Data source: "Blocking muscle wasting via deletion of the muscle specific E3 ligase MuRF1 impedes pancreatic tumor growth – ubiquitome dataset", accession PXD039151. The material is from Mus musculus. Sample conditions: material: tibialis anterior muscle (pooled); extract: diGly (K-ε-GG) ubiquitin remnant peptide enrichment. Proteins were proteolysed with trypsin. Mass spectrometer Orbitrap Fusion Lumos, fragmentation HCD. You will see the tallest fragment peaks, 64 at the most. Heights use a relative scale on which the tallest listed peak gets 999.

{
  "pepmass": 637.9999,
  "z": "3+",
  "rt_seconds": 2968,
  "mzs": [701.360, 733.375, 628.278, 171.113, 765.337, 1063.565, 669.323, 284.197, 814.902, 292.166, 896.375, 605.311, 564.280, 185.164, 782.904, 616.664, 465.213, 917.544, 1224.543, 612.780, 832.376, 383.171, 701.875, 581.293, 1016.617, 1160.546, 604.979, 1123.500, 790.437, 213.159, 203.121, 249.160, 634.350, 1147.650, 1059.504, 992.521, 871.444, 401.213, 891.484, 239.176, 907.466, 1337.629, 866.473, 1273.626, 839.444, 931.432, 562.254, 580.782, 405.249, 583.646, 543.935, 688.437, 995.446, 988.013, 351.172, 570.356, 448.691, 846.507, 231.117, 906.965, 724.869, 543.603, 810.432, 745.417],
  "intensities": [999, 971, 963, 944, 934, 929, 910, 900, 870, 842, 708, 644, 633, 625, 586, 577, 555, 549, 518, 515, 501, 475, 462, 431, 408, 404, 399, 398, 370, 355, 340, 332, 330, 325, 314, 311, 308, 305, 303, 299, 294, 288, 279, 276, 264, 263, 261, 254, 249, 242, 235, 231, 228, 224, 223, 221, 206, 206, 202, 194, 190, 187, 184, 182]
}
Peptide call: VAIYKLTGAVMHYGNM[+15.9949]K, probability 99%
Modified residues: oxidation on M16; Molecular formula: C86H138N22O23S2; Monoisotopic mass: 1910.9747 Da; Cleavages seen: 13 of 16; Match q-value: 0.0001; Species: Mus musculus; Neutral mass: 1910.978 Da
Peak identities:
* 465.213 = y4
* 628.278 = y5
* 765.337 = y6
* 383.171 = y6++
* 896.375 = y7
* 448.691 = y7++
* 995.446 = y8
* 1123.500 = y10
* 562.254 = y10++
* 1224.543 = y11
* 612.780 = y11++
* 1337.629 = y12
* 669.323 = y12++
* 733.375 = y13++
* 814.902 = y14++
* 543.603 = y14+++
* 871.444 = y15++
* 581.293 = y15+++
* 906.965 = y16++
* 604.979 = y16+++
* 171.113 = b2
* 284.197 = b3
* 688.437 = b6
* 846.507 = b8
* 917.544 = b9
* 1016.617 = b10
* 1147.650 = b11
* 401.213 = y4-CH4SO
* 564.280 = y5-CH4SO
* 351.172 = y6-CH4SO++
* 832.376 = y7-CH4SO
* 1059.504 = y10-CH4SO
* 1160.546 = y11-CH4SO
* 580.782 = y11-CH4SO++
* 782.904 = y14-CH4SO++
* 839.444 = y15-CH4SO++
* 634.350 = b12-NH3++
* 616.664 = parent-CH4SO+++
* 203.121 = int VM-CO
* 231.117 = int VM
* 292.166 = int YK
* 405.249 = int IYK
* 543.935 = y14+++ isotope
* 605.311 = y16+++ isotope
* 907.466 = y16++ isotope